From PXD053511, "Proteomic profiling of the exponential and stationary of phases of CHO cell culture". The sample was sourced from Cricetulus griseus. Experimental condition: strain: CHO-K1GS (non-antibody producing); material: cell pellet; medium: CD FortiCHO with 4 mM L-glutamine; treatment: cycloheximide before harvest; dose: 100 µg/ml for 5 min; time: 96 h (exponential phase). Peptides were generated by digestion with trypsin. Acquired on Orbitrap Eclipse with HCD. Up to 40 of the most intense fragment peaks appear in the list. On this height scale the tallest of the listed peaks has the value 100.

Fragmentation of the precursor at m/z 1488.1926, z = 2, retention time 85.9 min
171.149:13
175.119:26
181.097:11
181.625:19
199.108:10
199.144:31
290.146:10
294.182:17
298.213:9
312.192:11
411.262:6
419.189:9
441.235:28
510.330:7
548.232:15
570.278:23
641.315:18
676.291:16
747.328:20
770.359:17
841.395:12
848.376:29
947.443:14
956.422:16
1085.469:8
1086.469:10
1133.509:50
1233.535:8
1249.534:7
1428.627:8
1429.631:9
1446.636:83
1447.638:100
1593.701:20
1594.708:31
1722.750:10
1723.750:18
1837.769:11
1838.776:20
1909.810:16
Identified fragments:
a2	171.15
y1	175.12
internal PT-H2O	181.10
internal PT	199.11
b2	199.14
y2	290.15
internal PTI-H2O	294.18
b3	298.21
internal PTI	312.19
internal VPTI	411.26
y3	419.19
internal PTIE	441.24
y4	548.23
internal PTIEE	570.28
internal PTIEEA	641.32
y5	676.29
y6	747.33
y7	848.38
y8	947.44
y10	1133.51
y13-H2O	1428.63
y13-H2O iso1	1429.63
y13	1446.64
y13 iso1	1447.64
y14	1593.70
y14 iso1	1594.71
y15	1722.75
y15 iso1	1723.75
y16	1837.77
y16 iso1	1838.78
Ranked matches: {"VVVPTIEEAEADEFPTDGEVTAQEEDR": 0.99}
Calculated monoisotopic mass: 2974.3567 Da
Precursor mass error: +4.7 ppm
Explained intensity: 85%
Bond coverage: 15 of 26
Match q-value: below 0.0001
Precursor neutral mass: 2974.371 Da
Order not fixed by the main ion series: P4-A11, P15-D17, G18-E19